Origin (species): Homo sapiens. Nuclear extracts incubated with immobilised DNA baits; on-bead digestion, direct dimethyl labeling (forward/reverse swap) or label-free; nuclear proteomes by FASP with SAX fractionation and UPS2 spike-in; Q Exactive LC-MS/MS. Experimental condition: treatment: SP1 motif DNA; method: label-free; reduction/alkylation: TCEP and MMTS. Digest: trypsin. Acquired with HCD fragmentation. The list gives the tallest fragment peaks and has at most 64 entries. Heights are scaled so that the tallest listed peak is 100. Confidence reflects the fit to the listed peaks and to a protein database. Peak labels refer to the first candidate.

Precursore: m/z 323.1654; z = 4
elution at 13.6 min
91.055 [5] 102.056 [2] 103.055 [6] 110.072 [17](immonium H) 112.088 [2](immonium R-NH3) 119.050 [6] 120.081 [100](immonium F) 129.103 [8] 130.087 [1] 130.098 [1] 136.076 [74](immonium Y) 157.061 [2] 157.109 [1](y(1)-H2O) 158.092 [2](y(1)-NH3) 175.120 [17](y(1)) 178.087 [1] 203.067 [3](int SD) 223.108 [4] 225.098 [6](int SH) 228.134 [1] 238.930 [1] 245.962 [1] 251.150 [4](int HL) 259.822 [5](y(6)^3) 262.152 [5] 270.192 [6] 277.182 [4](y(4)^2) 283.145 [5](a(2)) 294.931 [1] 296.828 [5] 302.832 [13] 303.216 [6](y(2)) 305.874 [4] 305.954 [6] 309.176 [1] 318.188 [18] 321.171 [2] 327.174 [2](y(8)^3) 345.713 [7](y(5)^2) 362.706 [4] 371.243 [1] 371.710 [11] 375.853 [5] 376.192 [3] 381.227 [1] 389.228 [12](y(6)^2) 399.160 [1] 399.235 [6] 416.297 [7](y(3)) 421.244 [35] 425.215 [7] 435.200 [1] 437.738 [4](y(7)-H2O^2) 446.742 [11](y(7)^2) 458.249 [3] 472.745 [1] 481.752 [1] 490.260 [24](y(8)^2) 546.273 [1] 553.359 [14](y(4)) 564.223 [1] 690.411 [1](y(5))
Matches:
1. FYSDSHHLKR, 0.99
Monoisotopic mass: 1288.6313 Da | Mass error: +0.9 ppm | Protein's organism: Homo sapiens | Order taken from the database: F1-Y2